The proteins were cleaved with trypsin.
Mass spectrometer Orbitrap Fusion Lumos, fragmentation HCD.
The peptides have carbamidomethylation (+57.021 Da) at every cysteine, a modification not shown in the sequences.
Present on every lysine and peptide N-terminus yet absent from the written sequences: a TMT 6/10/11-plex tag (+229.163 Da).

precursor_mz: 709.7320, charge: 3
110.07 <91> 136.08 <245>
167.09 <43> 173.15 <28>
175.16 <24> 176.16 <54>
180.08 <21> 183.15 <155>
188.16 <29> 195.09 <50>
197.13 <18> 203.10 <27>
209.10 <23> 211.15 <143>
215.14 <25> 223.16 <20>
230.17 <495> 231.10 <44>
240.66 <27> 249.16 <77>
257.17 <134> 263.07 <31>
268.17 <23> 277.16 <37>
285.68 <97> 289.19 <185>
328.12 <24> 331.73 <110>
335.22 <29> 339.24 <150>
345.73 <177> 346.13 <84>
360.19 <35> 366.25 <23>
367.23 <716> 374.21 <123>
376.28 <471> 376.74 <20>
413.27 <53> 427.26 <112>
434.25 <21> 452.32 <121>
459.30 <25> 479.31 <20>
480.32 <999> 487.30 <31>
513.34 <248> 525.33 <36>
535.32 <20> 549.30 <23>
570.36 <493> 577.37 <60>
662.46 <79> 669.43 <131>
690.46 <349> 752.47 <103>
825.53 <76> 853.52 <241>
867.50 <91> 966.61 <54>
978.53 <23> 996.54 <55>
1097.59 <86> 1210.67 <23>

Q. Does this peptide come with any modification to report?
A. Yes. To be listed: oxidation on M10.

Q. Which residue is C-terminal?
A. It is lysine (K).

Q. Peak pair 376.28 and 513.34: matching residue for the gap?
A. gap=137.06; residue=histidine (H); residue mass=137.06

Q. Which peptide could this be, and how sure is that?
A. HIPIYITEDM(+15.99)VGHK
Estimated confidence: 0.99
Alternatives: nothing close

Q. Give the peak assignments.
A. y1 = 376.28, y2 = 513.34, y2++ = 257.17, y3 = 570.36, y3++ = 285.68, y4 = 669.43, y4++ = 335.22, b1 = 367.23, b2 = 480.32, b2++ = 240.66, b3 = 577.37, b3++ = 289.19, b4 = 690.46, b4++ = 345.73, b5 = 853.52, b5++ = 427.26, b6 = 966.61, y5-CH4SO = 752.47, y6-CH4SO = 867.50, y7-CH4SO = 996.54, y8-CH4SO = 1097.59, y9-CH4SO = 1210.67, b7-H2O++ = 525.33, a1 = 339.24, a2 = 452.32, a4 = 662.46, a5 = 825.53, int GH-CO = 167.09, int IP-CO = 183.15, int GH = 195.09, int IT-H2O = 197.13, int TE-CO = 203.10, int IP = 211.15, int IT = 215.14, int TE = 231.10, int IY-CO = 249.16, int DM(+15.99) = 263.07, int IY = 277.16, int TED-H2O = 328.12, int TED = 346.13, int PIY = 374.21, int IPIY = 487.30, immonium H = 110.07, immonium Y = 136.08, whole tag = 230.17

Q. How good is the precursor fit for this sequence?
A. The calculated value is m/z 709.7273, and the resulting error is +6.7 ppm.

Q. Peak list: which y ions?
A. y1, y2, y3 and y4.

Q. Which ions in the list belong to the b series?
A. b1, b2, b3, b4, b5 and b6.

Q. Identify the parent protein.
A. Small ribosomal subunit protein uS19 (rpsS, B8G1X0), residues 57 to 70.